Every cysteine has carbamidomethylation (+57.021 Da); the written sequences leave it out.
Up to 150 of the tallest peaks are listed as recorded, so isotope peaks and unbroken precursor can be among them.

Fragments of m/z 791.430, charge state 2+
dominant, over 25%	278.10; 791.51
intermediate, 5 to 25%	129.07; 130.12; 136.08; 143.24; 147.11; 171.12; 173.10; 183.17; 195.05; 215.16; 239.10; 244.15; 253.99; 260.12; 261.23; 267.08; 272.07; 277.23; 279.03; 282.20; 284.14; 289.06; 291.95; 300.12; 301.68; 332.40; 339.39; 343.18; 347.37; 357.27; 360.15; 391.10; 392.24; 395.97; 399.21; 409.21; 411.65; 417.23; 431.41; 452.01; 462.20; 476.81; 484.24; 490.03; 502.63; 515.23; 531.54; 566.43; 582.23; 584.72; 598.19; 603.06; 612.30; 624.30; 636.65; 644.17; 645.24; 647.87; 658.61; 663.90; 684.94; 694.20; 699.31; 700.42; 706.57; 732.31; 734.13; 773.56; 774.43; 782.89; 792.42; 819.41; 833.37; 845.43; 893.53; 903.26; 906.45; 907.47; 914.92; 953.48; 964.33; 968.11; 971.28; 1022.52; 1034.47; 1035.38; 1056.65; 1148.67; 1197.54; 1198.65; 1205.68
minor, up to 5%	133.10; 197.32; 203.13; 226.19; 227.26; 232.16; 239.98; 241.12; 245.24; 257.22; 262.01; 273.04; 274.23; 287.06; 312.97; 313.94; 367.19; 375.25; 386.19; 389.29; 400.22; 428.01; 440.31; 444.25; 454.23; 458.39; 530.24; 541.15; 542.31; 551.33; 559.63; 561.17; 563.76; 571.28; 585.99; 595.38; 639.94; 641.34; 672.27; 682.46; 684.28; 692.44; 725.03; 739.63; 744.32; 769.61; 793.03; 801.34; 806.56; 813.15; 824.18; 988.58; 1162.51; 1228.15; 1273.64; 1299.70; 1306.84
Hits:
1. IGLTYQSSSNALSIK | confident, 99%
Modified residues: none
Molecular formula: C69H116N18O24
Calculated mass: 1580.8410 Da
Backbone bonds with an ion: 10 of 14
Neutral mass: 1580.845 Da
Specificity: one end was not made by the enzyme
Residues the ladder does not order: I1-G2, N10-S13
Peak assignments:
y1-18	129.07
Imm-Y	136.08
y1	147.11
b2	171.12
y2	260.12
b3	284.14
b4-18	367.19
b5-18	530.24
y6	645.24
y7	732.31
y8-18	801.34
y8	819.41
b8-17	833.37
y9	906.45
y9 iso1	907.47
y10	1034.47
y10 iso1	1035.38
y11	1197.54

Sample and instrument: This one is from Sus scrofa domesticus. Conditions of this sample: strain: Duroc; material: seminal plasma extracellular vesicles; method: nano-LC C18, Orbitrap Fusion Lumos, positive mode, data-dependent acquisition. The digesting enzyme was trypsin. Peptide fragmentation: HCD. Fragment masses are of low resolution, good to about 0.5 m/z.